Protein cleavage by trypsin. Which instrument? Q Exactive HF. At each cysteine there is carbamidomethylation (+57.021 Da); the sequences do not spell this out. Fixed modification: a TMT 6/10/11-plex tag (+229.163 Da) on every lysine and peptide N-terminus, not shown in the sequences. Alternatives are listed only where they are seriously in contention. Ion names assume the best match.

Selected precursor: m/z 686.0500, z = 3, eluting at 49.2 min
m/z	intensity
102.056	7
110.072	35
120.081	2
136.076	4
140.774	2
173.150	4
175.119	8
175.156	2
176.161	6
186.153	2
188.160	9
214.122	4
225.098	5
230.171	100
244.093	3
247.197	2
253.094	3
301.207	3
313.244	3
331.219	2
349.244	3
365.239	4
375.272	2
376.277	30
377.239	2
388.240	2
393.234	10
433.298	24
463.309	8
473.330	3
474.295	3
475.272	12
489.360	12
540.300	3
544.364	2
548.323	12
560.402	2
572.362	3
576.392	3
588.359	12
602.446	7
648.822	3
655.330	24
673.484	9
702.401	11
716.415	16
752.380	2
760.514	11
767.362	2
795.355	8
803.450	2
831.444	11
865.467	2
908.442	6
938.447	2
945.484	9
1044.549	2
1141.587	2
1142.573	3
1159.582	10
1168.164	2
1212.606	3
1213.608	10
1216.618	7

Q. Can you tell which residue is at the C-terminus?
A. Residue: lysine (K).

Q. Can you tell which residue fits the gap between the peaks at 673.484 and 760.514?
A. Gap of 87.030 observed, consistent with residue mass 87.032 for serine (S).

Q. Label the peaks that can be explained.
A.
376.277: y_1
489.360: y_2
602.446: y_3
673.484: y_4
760.514: y_5
301.207: b_1
388.240: b_2
475.272: b_3
588.359: b_4
702.401: b_5
831.444: b_6
945.484: b_7
1044.549: b_8
1159.582: b_9
648.822: b_10^2
1141.587: b_9-18
803.450: a_6
102.056: imm(E)
110.072: imm(H)
230.171: tag ion

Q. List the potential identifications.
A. ASSLNENVDHSALLK
Assignment confidence: very likely, 90%
Next best: none
Apparently also in the isolation window: FECEISK/2 at m/z 685.88, with y_2 463.309, y_3 576.392, b_4 795.355, y_5 865.467, b_5 908.442